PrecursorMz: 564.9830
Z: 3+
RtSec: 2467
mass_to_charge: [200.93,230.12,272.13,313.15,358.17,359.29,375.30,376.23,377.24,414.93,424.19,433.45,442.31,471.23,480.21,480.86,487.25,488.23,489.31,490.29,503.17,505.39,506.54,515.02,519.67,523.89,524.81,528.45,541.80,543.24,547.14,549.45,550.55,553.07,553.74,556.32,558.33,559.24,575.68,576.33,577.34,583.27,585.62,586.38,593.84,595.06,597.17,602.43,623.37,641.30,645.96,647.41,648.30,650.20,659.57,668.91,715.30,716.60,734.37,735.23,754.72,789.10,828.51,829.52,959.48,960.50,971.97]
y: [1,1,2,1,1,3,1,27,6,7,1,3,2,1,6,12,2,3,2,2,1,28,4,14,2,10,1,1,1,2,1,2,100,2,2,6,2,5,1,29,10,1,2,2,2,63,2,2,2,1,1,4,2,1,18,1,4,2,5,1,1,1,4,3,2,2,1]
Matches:
* [TMT6plex]-QGGATALMSAAEK[TMT6plex] (almost certain, 99%)
Mods: a TMT 6/10/11-plex tag on the N-terminus and a TMT 6/10/11-plex tag on K13
Molecular formula: C66[13C]8H127N17[15N]2O23S
Precursor error: -0.6 ppm
Intensity explained: 79%
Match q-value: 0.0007
Protein match: 2-5A-dependent ribonuclease (Rnasel, Q05921)
Position in protein: 166-178
Species: Mus musculus
Observed mass: 1691.927 Da
Order not shown by the fragments: Q1-A6
Assignments:
550.55 b10-H2O++
595.06 b11++
576.33 y3
505.39 y2
376.23 y1
659.57 b12++ or y12-H2O++
515.02 b9-H2O++
577.34 y3 13C
523.89 b9++
480.21 b8++
377.24 y1 13C
734.37 y5
647.41 y4
506.54 y2 13C
828.51 b7
715.30 b6
488.23 y2-NH3
359.29 y1-NH3
433.45 y6++
959.48 b8
558.33 y3-H2O
648.30 y4 13C
735.23 y5 13C

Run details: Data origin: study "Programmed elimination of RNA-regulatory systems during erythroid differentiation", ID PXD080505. Species in the dataset: Homo sapiens and Mus musculus. Proteins were digested with trypsin. Precursor fragmentation: CID. Expect fragment mass errors of up to 0.5 m/z.